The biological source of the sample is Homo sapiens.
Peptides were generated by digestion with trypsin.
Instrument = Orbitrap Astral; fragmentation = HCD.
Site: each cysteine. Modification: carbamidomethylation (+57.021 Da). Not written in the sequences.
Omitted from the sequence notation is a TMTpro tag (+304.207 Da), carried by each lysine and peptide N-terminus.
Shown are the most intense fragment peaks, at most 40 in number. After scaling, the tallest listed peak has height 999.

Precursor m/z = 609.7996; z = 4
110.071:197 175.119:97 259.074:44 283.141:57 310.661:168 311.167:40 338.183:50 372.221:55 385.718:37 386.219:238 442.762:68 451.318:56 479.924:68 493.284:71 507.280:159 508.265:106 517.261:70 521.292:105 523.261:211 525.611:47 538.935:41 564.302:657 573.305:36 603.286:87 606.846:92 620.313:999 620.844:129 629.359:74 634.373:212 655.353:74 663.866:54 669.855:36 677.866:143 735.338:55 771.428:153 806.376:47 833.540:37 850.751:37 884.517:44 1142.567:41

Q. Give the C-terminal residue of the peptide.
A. Arginine, written R.

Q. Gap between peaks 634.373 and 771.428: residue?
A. Measured gap 137.055 versus residue mass 137.059: a match to histidine (H).

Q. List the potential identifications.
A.
- SELHIENLNM(ox)EADPGQYR - 99%

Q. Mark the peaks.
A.
110.071  immonium H
175.119  y1
283.141  int(PGQ)
310.661  y5++
338.183  y2
386.219  b4++
442.762  b5++
507.280  b6++
521.292  b2
523.261  y4
564.302  b7++
603.286  y5-NH3
620.313  y5
620.844  b8++
634.373  b3
677.866  b9++
735.338  y6
771.428  b4
806.376  y7
884.517  b5

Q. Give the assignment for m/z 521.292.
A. m/z 521.292: b2, the first 2 residues (SE), charge 1+.

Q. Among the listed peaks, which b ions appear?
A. b2, b3, b4, b5, b6, b7, b8 and b9.